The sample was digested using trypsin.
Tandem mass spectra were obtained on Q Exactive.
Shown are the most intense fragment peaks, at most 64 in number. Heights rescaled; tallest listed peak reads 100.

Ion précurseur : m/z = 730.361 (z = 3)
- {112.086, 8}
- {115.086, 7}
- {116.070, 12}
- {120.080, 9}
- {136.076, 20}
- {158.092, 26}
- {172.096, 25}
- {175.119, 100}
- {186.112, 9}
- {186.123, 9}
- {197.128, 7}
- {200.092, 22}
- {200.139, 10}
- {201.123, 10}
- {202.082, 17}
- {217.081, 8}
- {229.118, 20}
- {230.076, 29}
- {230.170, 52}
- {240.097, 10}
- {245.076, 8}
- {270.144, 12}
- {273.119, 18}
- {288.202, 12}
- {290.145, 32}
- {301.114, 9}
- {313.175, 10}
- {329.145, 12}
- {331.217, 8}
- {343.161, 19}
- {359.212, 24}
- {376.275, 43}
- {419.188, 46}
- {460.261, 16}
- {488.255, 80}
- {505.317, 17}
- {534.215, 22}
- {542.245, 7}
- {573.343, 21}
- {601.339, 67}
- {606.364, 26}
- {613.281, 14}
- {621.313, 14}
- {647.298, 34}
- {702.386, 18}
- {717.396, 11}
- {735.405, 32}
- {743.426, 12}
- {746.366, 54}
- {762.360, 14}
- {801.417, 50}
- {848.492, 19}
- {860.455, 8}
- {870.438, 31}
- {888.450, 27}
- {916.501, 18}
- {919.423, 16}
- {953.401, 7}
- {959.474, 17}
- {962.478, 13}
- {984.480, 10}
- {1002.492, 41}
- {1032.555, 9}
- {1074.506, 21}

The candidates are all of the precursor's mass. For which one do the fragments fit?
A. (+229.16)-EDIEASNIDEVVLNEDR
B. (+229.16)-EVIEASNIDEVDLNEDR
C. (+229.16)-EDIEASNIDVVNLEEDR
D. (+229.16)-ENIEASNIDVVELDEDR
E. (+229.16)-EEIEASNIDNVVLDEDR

E: (+229.16)-EEIEASNIDNVVLDEDR.

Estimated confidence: confident
Fragment assignments:
112.086 → imm R-NH3
158.092 → y1-NH3
175.119 → y1
201.123 → internal-ID-CO
202.082 → internal-SN
217.081 → internal-DE-CO
229.118 → internal-ID
230.076 → internal-DN
230.170 → whole tag
245.076 → internal-DE
273.119 → y2-NH3
290.145 → y2
329.145 → internal-DNV
331.217 → a1
343.161 → internal-NID
359.212 → b1
419.188 → y3
460.261 → a2
488.255 → b2
534.215 → y4
573.343 → a3
601.339 → b3
647.298 → y5
746.366 → y6
801.417 → b5
860.455 → a6
870.438 → b6-H2O
888.450 → b6
959.474 → y8
984.480 → b7-H2O
1002.492 → b7
1074.506 → y9